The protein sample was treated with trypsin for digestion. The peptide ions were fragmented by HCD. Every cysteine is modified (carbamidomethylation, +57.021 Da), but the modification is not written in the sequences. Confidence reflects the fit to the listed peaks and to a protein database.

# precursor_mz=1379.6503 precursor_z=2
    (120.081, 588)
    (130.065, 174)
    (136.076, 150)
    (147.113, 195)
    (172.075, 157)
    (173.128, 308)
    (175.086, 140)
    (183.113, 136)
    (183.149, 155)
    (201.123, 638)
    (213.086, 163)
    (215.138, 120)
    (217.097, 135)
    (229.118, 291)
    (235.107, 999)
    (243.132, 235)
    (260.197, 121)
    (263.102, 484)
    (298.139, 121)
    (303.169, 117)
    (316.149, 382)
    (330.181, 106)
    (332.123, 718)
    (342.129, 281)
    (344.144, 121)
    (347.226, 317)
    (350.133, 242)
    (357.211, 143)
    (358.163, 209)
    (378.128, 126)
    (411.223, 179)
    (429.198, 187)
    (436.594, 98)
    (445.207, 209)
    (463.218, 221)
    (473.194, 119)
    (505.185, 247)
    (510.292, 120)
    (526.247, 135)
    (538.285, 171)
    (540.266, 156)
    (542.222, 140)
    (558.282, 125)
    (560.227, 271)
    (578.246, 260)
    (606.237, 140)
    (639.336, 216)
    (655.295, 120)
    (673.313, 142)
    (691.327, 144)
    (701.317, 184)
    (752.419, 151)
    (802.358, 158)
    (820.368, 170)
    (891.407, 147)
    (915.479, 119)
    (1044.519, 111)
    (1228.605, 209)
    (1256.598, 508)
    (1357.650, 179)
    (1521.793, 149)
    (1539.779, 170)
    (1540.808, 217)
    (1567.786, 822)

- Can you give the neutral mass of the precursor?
  2757.286 Da, calculated as (m/z − 1.00728) × 2.

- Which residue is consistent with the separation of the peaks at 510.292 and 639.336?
  Gap 129.044: glutamate (E), residue mass 129.043.

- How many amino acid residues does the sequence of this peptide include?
  24 residues long.

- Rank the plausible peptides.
  DFSLDLEADGQPLTPDEYLEYSLK [confident]

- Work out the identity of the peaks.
  147.113 -> y1 +K, 260.197 -> y2 +L, 347.226 -> y3 +S, 510.292 -> y4 +Y, 639.336 -> y5 +E, 752.419 -> y6 +L, 915.479 -> y7 +Y, 1044.519 -> y8 +E, 1256.598 -> y10 +PD, 1357.650 -> y11 +T, 1567.786 -> y13 +PL, 263.102 -> b2 +DF, 350.133 -> b3 +S, 463.218 -> b4 +L, 578.246 -> b5 +D, 691.327 -> b6 +L, 820.368 -> b7 +E, 891.407 -> b8 +A, 332.123 -> b3-H2O, 445.207 -> b4-H2O, 560.227 -> b5-H2O, 673.313 -> b6-H2O, 802.358 -> b7-H2O, 235.107 -> a2, 173.128 -> int(SL-CO), 183.113 -> int(SL-H2O), 201.123 -> int(SL), 213.086 -> int(PD), 215.138 -> int(LT), 229.118 -> int(LD), 243.132 -> int(LE), 298.139 -> int(SLD-H2O), 316.149 -> int(SLD), 342.129 -> int(PDE), 358.163 -> int(DLE), 429.198 -> int(DLEA), 120.081 -> F immonium, 136.076 -> Y immonium

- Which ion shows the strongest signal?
  Peak at m/z 235.107, assigned a2: the first 2 residues (DF), charge 1+, minus CO.

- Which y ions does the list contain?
  y1, y2, y3, y4, y5, y6, y7, y8, y10, y11 and y13.